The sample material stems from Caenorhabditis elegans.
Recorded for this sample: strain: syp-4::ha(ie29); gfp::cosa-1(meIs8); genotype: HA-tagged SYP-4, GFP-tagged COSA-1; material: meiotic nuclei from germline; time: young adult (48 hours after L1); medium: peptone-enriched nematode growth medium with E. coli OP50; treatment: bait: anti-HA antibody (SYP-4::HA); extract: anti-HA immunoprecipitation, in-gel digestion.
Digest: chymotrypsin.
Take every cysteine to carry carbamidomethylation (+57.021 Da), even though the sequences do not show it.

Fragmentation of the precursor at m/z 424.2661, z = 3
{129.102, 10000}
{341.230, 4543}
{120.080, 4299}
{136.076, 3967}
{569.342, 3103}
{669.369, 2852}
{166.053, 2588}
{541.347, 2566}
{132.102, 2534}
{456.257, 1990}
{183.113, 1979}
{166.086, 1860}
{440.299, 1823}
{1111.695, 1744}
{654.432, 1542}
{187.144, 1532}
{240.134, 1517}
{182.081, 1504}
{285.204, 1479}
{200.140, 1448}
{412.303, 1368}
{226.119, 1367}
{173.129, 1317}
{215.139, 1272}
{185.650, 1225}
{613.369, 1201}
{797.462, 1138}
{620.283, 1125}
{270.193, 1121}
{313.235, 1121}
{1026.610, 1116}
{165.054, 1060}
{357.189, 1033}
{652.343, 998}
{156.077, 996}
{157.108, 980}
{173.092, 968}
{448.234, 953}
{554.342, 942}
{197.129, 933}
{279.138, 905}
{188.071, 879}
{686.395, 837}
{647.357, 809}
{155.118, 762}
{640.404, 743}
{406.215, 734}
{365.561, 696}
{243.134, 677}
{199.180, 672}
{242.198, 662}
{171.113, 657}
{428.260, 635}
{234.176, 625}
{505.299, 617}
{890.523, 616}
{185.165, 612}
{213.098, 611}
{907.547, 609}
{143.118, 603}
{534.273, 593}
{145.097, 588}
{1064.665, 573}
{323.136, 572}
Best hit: RIAVNDKKTLL
Match confidence: 0.99
Mods: none | Calculated monoisotopic mass: 1269.7769 Da | Explained intensity: 23% | Bonds covered: 8 of 10 | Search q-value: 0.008 | Precursor neutral mass: 1269.776 Da
Annotation: {"132.102": "y1", "270.193": "b2", "341.230": "b3", "440.299": "b4", "554.342": "b5", "669.369": "b6", "797.462": "b7", "1026.610": "b9", "652.343": "b6-NH3", "907.547": "b8-H2O", "505.299": "b9-NH3²⁺", "242.198": "a2", "313.235": "a3", "412.303": "a4"}